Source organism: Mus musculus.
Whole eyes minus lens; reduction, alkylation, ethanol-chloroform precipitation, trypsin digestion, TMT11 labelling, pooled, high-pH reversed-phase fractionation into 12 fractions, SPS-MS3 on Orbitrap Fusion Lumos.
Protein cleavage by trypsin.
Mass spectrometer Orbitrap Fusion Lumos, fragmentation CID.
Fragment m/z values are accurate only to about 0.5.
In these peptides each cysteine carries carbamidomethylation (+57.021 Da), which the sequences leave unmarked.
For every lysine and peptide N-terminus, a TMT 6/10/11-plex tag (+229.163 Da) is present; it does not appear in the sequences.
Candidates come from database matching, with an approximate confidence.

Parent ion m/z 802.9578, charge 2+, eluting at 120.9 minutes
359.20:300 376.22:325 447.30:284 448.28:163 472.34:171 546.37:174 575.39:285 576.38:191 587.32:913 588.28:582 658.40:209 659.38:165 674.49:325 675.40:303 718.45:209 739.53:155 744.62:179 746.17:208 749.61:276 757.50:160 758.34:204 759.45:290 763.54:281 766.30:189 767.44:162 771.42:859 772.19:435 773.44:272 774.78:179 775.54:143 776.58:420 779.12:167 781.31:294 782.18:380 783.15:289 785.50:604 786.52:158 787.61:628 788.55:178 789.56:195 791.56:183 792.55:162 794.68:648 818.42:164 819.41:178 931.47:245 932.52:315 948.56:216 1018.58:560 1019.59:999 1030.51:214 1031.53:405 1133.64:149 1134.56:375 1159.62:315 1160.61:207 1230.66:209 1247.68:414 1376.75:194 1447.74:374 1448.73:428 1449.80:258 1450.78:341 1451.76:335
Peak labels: {"y1": 376.22, "y2": 447.30, "y3": 575.39, "y4": 674.49, "y5": 787.61, "y7": 1018.58, "y8": 1133.64, "b1": 359.20, "b2": 472.34, "b3": 587.32, "b4": 658.40, "b5": 818.42, "b6": 931.47, "b7": 1030.51, "y5 M+1": 788.55}
ID: EIDACIVQAK (99%)
PTMs: only the fixed ones; Elemental formula: C64[13C]8H123N15[15N]2O21S; Monoisotopic mass: 1603.9009 Da; Precursor error: +0.1 ppm; Intensity explained: 25%; Backbone bonds with an ion: 9 of 9; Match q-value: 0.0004; Organism: Mus musculus; Measured neutral mass: 1603.901 Da